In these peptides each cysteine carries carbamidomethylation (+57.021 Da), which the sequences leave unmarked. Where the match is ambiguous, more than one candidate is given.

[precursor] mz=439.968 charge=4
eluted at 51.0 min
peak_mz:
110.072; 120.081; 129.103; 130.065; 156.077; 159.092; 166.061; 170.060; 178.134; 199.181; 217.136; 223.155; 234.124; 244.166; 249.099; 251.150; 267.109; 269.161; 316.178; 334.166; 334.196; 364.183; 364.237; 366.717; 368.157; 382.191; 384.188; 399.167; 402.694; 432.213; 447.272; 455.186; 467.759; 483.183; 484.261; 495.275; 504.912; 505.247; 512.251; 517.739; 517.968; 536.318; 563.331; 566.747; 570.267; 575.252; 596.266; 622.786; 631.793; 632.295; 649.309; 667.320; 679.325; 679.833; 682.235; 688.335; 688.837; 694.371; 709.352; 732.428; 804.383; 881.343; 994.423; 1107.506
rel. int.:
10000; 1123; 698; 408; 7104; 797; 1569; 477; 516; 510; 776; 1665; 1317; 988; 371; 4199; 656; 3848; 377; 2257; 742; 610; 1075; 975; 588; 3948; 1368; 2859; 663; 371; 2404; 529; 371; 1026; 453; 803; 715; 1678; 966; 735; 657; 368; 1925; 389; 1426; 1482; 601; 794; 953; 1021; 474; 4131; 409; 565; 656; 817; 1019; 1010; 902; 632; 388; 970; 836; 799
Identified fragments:
110.07 immonium H
156.08 y1
159.09 immonium W
217.14 a2
249.10 int(EH-H2O)
251.15 y2-H2O
267.11 int(EH)
269.16 y2
334.17 y5^2
364.18 b9^3
364.24 int(IHI)
368.16 int(TEH)
382.19 b3
384.19 y3
399.17 int(PWD)
402.69 y6^2
483.18 int(DTEH)
495.28 b4
504.91 y12^3
512.25 int(PWDL)
517.74 y8^2
570.27 y4
575.25 y9^2
622.79 y10-H2O^2
631.79 y10^2
632.30 y10^2 isotope
649.31 y5-H2O
667.32 y5
679.33 y11-H2O^2
679.83 y11-H2O^2 isotope
688.34 y11^2
688.84 y11^2 isotope
804.38 y6
Best hit: MIHILDTEHPWDLH
Confidence: near certain
Modifications: none
Theoretical neutral mass: 1755.8403 Da
From protein: Mediator of RNA polymerase II transcription subunit 16 (MED16, Q9Y2X0)
Residues: 61-74
Protein's organism: Homo sapiens

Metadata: The biological source of the sample is Homo sapiens. Fragmented using HCD.